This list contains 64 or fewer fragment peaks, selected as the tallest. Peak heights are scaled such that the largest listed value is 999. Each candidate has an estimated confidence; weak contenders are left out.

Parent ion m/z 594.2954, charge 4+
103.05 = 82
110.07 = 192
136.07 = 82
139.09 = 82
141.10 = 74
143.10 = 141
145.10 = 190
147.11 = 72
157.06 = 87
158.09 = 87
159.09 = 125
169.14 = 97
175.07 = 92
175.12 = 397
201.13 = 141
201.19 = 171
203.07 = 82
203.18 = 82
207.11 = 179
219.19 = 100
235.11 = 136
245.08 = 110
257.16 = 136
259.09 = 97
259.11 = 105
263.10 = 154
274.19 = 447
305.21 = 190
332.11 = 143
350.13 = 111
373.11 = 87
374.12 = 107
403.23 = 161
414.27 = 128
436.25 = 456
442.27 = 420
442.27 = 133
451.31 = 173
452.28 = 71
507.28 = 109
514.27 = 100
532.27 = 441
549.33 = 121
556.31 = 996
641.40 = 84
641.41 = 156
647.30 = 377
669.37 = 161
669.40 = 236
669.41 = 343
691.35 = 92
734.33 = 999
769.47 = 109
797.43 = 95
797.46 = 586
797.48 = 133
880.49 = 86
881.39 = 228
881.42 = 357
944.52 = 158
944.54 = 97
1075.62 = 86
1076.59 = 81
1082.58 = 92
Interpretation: [iTRAQ8plex]-HNIQFSSFDIFSDEEVR [confident]
Modified residues: an iTRAQ 8-plex tag on the N-terminus
Precursor error: -0.8 ppm
Backbone bonds with an ion: 12 of 16
Organism: Felis catus
Neutral mass: 2373.152 Da
Order not fixed by the main ion series: S6-I10
Peak labels: {"110.07": "Imm-H", "157.06": "internal-SS-H2O", "158.09": "y1-NH3", "175.07": "internal-SS", "175.12": "y1", "203.07": "internal-SD", "207.11": "internal-FS-CO", "235.11": "internal-FS", "257.16": "y2-NH3", "259.09": "internal-EE", "263.10": "internal-FD", "274.19": "y2", "305.21": "whole tag", "350.13": "internal-SFD", "374.12": "internal-DEE", "403.23": "y3", "414.27": "a1", "442.27": "b1", "507.28": "b6-H2O++", "514.27": "y4-H2O", "532.27": "y4", "556.31": "b2", "641.40": "a3", "647.30": "y5", "669.40": "b3", "734.33": "y6", "797.46": "b4", "881.39": "y7", "944.52": "b5"}

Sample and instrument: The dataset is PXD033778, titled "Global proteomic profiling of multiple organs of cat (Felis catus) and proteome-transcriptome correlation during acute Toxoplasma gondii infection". Biological source: Felis catus. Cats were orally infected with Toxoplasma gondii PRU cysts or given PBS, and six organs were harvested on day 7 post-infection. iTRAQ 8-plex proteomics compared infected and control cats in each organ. Experimental condition: time: 7 days post-infection. Digestion enzyme: trypsin. MS/MS acquired on TripleTOF 5600.